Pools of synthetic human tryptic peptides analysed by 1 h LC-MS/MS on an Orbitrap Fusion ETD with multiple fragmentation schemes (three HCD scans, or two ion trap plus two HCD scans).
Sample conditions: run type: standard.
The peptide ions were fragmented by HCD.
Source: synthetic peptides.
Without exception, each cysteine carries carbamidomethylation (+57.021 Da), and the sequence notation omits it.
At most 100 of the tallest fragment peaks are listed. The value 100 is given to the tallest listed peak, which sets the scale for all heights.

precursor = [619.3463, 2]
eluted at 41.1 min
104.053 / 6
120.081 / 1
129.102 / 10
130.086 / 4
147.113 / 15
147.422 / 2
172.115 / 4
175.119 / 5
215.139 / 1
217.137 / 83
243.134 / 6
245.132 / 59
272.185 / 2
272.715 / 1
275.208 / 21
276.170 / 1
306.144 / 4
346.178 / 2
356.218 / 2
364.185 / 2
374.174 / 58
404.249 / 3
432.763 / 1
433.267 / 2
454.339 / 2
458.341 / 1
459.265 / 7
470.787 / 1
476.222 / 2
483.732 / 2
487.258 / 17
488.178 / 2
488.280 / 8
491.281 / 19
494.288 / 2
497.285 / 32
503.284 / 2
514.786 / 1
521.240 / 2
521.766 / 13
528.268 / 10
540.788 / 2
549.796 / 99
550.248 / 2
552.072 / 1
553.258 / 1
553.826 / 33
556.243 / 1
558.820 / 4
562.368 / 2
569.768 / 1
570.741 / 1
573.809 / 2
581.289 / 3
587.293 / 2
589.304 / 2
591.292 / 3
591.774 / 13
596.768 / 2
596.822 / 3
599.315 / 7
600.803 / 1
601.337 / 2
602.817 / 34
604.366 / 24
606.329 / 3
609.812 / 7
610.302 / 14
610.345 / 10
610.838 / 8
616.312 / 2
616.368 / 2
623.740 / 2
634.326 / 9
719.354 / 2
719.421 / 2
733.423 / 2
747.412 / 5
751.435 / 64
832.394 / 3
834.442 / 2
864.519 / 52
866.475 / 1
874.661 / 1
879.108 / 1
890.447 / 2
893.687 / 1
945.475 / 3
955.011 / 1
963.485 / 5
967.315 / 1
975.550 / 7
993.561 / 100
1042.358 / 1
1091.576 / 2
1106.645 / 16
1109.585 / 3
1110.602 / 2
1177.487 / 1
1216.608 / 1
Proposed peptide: MLEIFLSEKK
Chance of being right: 99%
Mods: none | Theoretical neutral mass: 1236.6788 Da | Precursor mass error: -0.6 ppm | Matched intensity: 70% | Order not shown by the fragments: none
Ions assigned: 104.053 M immonium | 120.081 F immonium | 129.102 y1-H2O | 130.086 y1-NH3 | 147.113 y1 | 215.139 internal LE-CO | 217.137 a2 | 243.134 internal LE | 245.132 b2 | 275.208 y2 | 346.178 a3 | 356.218 internal LEI | 374.174 b3 | 404.249 y3 | 432.763 y7^2+ | 459.265 a4 | 487.258 b4 | 488.280 y8-H2O^2+ | 491.281 y4 | 497.285 y8^2+ | 503.284 internal LEIF | 553.826 y9^2+ | 604.366 y5 | 606.329 a5 | 610.345 precursor-H2O^2+ | 610.838 precursor-NH3^2+ | 616.312 b5-H2O | 634.326 b5 | 719.421 a6 | 733.423 y6-H2O | 747.412 b6 | 751.435 y6 | 834.442 b7 | 864.519 y7 | 945.475 b8-H2O | 963.485 b8 | 975.550 y8-H2O | 993.561 y8 | 1091.576 b9 | 1106.645 y9